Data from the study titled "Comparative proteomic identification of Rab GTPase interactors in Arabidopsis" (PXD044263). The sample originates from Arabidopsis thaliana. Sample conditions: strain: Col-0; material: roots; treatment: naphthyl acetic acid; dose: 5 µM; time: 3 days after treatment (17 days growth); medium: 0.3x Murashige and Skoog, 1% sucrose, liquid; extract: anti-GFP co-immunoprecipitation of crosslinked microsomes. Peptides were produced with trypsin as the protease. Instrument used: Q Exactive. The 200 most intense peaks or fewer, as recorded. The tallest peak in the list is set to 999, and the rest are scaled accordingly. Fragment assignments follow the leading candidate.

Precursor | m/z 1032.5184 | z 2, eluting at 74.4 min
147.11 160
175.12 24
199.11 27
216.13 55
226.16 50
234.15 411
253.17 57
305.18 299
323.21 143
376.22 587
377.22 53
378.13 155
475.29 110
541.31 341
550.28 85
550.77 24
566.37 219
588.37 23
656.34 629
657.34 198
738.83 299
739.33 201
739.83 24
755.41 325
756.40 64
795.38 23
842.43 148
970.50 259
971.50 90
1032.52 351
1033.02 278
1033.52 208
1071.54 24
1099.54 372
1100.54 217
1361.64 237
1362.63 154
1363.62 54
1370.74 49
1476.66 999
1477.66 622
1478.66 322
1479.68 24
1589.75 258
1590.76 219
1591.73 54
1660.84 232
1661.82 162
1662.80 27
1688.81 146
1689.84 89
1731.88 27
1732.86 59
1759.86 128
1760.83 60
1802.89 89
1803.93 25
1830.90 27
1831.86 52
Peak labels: y1 147.11, y2 234.15, y3 305.18, y4 376.22, y5 475.29, y6 588.37, b5 541.31, b6 656.34, b7 755.41, b8 842.43, b9 970.50, b10 1099.54, b10++ 550.28, b12 1361.64, b13 1476.66, b13++ 738.83, b14 1589.75, b14++ 795.38, b15 1688.81, b16 1759.86, b17 1830.90, y2-H2O 216.13, b2-NH3 253.17, a10 1071.54, a17 1802.89, parent++ 1032.52, int(FDD) 378.13, y4 isotope 377.22, b10++ isotope 550.77, b6 isotope 657.34, b13++ isotope 739.33, b13++ 2nd isotope 739.83, b9 isotope 971.50, parent++ isotope 1033.02, parent++ 2nd isotope 1033.52, b10 isotope 1100.54, b13 isotope 1477.66, b13 2nd isotope 1478.66, b14 isotope 1590.76
Putative peptide: IRGVDDVSQEFDDLVAASK
Certainty: secure, 99%
Theoretical neutral mass: 2063.0171 Da
Precursor mass error: +2.5 ppm
Matched intensity: 85%
Source protein: Sugar transport protein 1 (STP1, P23586)
Observed mass: 2063.022 Da
Order not fixed by the main ion series: I1-D5, F11-D12